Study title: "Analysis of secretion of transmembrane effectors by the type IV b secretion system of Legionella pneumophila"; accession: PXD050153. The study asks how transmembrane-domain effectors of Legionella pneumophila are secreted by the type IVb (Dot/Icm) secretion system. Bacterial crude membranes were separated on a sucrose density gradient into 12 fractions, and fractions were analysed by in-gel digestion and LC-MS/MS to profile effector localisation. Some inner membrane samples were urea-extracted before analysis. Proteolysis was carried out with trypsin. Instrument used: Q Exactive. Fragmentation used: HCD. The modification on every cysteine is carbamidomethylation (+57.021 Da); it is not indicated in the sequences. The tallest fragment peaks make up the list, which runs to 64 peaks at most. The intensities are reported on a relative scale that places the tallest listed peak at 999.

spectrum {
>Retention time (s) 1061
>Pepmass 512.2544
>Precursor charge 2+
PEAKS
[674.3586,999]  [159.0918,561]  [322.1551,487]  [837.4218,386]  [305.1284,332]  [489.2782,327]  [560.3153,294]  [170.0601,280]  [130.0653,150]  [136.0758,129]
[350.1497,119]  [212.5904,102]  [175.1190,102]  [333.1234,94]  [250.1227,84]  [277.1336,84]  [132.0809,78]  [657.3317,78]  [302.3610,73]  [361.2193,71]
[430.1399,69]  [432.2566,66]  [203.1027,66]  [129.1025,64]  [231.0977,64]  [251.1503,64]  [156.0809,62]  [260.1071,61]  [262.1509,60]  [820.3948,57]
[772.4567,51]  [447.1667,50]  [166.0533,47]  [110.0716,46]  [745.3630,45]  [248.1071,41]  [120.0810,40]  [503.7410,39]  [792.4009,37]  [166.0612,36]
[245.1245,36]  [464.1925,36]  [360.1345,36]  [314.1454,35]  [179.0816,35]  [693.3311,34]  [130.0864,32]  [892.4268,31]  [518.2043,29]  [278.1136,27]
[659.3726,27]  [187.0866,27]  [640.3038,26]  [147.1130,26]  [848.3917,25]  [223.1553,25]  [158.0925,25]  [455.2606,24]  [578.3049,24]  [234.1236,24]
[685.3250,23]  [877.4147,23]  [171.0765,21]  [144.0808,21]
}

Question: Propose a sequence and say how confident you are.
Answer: WYNAGAVSR (0.99)

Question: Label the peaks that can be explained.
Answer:
175.12 → y1
262.15 → y2
361.22 → y3
432.26 → y4
489.28 → y5
560.32 → y6
674.36 → y7
837.42 → y8
350.15 → b2
464.19 → b3
158.09 → y1-NH3
245.12 → y2-NH3
657.33 → y7-NH3
820.39 → y8-NH3
447.17 → b3-NH3
518.20 → b4-NH3
322.16 → a2
503.74 → precursor-NH3 2+
278.11 → YN internal
314.15 → NAGA internal
136.08 → imm Y
159.09 → imm W

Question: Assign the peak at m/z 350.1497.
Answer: At m/z 350.1497 the ion is b2, which denotes the first 2 residues (WY), charge 1+.

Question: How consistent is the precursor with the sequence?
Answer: Using the theoretical m/z of 512.2540, one obtains an error of +0.8 ppm.